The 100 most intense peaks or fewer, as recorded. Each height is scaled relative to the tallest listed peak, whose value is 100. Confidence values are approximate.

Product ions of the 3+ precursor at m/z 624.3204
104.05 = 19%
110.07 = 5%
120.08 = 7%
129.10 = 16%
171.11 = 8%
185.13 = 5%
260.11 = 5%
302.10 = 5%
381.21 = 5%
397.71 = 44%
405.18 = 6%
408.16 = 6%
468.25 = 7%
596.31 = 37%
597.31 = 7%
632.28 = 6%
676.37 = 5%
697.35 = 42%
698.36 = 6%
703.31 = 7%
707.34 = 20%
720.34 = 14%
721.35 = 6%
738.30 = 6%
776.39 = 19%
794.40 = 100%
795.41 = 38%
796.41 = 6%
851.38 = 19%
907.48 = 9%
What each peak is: y3 +SFK = 381.21, y4 +S = 468.25, y6 +GA = 596.31, y7 +T = 697.35, y8 +P = 794.40, y8^2+ = 397.71, y9 +L = 907.48, b2 +LA = 185.13, b6 = 720.34, b7 +M = 851.38, y1-H2O = 129.10, y8-H2O = 776.39, b6-NH3 = 703.31, internal MQ = 260.11, internal EFM = 408.16, M immonium = 104.05, F immonium = 120.08, y7 isotope = 698.36, y8 isotope = 795.41, y8 2nd isotope = 796.41
Top hit: LAMQEFMILPTGASSFK, 99%
PTMs: none | Molecular formula: C85H135N19O24S2 | Share of listed intensity explained: 85% | Bond coverage: 9 of 16 | Precursor neutral mass: 1869.939 Da | Stretches of unproven order: L1-A2, M3-F6, G12-A13, S15-K17

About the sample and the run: Digestion enzyme: trypsin. The experiment used Q Exactive as its mass spectrometer.